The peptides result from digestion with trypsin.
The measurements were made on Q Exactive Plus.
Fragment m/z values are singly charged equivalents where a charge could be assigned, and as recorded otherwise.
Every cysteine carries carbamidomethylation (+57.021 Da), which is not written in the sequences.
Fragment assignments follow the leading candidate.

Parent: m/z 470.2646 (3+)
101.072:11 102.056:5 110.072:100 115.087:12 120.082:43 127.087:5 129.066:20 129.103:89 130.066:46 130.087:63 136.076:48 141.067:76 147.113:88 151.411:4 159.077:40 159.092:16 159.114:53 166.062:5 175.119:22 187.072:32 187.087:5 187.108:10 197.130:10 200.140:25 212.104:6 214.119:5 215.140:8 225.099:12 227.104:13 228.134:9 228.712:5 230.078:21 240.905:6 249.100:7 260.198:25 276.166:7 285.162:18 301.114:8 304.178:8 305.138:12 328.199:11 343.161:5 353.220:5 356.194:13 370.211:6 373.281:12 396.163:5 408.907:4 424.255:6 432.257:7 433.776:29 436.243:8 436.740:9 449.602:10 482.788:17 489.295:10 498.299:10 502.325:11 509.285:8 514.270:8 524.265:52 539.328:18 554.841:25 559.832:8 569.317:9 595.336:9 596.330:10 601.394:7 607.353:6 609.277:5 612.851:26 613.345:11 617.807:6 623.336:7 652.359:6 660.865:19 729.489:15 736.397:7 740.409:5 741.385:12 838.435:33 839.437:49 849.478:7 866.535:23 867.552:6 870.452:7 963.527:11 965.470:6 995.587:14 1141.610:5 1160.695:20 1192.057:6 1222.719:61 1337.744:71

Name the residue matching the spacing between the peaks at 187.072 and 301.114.
The separation is 114.042, consistent with asparagine (N) at residue mass 114.043.

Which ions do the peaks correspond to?
y1 +K (147.11), y2 +L (260.20), y3 +L (373.28), y4 +E (502.33), y5 +V (601.39), y6 +K (729.49), y7^2 +H (433.78), y8 +E (995.59), y8^2 (498.30), y9^2 +L (554.84), y10 +N (1222.72), y11 +D (1337.74), b2 +AD (187.07), b3 +N (301.11), y1-H2O (129.10), y1-NH3 (130.09), y8-H2O^2 (489.30), y11-NH3^2 (660.87), b11-NH3^2 (623.34), a2 (159.08), int(DNL) (343.16), imm. E (102.06), imm. H (110.07)

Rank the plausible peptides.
{"ADNLEHKVELLK": 0.99}

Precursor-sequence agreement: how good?
-0.1 ppm, based on a calculated m/z of 470.2647.